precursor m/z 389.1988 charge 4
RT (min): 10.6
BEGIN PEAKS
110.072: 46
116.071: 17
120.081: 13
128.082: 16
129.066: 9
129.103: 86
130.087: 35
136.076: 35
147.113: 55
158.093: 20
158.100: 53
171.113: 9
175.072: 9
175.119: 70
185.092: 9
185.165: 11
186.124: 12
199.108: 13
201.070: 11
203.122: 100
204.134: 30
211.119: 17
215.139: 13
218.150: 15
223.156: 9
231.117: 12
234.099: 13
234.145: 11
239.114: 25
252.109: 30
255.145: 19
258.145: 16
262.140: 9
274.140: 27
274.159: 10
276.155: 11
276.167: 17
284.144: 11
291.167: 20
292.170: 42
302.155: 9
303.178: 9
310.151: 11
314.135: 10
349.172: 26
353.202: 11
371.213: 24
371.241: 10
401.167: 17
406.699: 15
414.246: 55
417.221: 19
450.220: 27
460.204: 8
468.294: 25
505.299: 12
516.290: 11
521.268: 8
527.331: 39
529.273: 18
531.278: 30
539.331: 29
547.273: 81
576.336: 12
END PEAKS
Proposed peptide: RKEDPADPEVNQR - highly likely, 90%
PTMs: none | Share of listed intensity explained: 14% | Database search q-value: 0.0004 | From protein: KN motif and ankyrin repeat domain-containing protein 2 (Kank2, Q8BX02) | Organism: Mus musculus | Order not fixed by the main ion series: R1-E3, P5-D7, P8-E9
Labelled peaks:
BEGIN PEAKS
110.072: 46 <unassigned>
116.071: 17 <unassigned>
120.081: 13 <unassigned>
128.082: 16 <unassigned>
129.066: 9 <unassigned>
129.103: 86 <unassigned>
130.087: 35 <unassigned>
136.076: 35 <unassigned>
147.113: 55 <unassigned>
158.093: 20 <y1-NH3>
158.100: 53 <unassigned>
171.113: 9 <unassigned>
175.072: 9 <unassigned>
175.119: 70 <y1>
185.092: 9 <unassigned>
185.165: 11 <unassigned>
186.124: 12 <unassigned>
199.108: 13 <unassigned>
201.070: 11 <unassigned>
203.122: 100 <unassigned>
204.134: 30 <unassigned>
211.119: 17 <unassigned>
215.139: 13 <unassigned>
218.150: 15 <unassigned>
223.156: 9 <unassigned>
231.117: 12 <unassigned>
234.099: 13 <unassigned>
234.145: 11 <unassigned>
239.114: 25 <unassigned>
252.109: 30 <unassigned>
255.145: 19 <unassigned>
258.145: 16 <unassigned>
262.140: 9 <unassigned>
274.140: 27 <unassigned>
274.159: 10 <unassigned>
276.155: 11 <unassigned>
276.167: 17 <unassigned>
284.144: 11 <unassigned>
291.167: 20 <unassigned>
292.170: 42 <unassigned>
302.155: 9 <unassigned>
303.178: 9 <y2>
310.151: 11 <unassigned>
314.135: 10 <unassigned>
349.172: 26 <unassigned>
353.202: 11 <unassigned>
371.213: 24 <unassigned>
371.241: 10 <unassigned>
401.167: 17 <unassigned>
406.699: 15 <b7++>
414.246: 55 <b3>
417.221: 19 <y3>
450.220: 27 <unassigned>
460.204: 8 <unassigned>
468.294: 25 <unassigned>
505.299: 12 <unassigned>
516.290: 11 <y4>
521.268: 8 <unassigned>
527.331: 39 <unassigned>
529.273: 18 <b4>
531.278: 30 <unassigned>
539.331: 29 <unassigned>
547.273: 81 <unassigned>
576.336: 12 <unassigned>
END PEAKS

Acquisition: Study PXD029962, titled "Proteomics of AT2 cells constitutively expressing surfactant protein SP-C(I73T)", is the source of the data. Sample: Mus musculus. Sample conditions: strain: C57BL/6J; material: isolated lung alveolar type 2 cells; genotype: Sftpc I73T knock-in (I73T/CreERT). Proteolytic enzyme: trypsin. Instrument: Q Exactive HF (fragmentation by HCD).